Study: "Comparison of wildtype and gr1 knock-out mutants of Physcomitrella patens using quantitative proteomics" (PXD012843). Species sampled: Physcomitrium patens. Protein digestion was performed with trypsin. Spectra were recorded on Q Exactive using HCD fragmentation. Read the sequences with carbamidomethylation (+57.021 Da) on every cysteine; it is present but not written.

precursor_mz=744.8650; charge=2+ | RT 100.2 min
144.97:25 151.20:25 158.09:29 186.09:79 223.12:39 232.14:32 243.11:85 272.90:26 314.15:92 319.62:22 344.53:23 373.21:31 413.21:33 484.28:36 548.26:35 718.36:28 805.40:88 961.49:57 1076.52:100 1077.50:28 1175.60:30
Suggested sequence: NAGAVDGVSGIGGVCR, probability 0.99
Calculated monoisotopic mass: 1487.7151 Da; Precursor error: +0.2 ppm; Cleavages seen: 8 of 15; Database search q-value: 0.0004; From protein: tRNA-binding domain-containing protein (LOC112292310, A9SCW0); Order not shown by the fragments: N1-A2, G7-V8, G10-I11, G12-R16
Marked peaks:
1076.52: y_11
314.15: b_4
805.40: y_8
243.11: b_3
186.09: b_2
961.49: y_10
548.26: y_5
413.21: b_5
158.09: a_2
718.36: y_7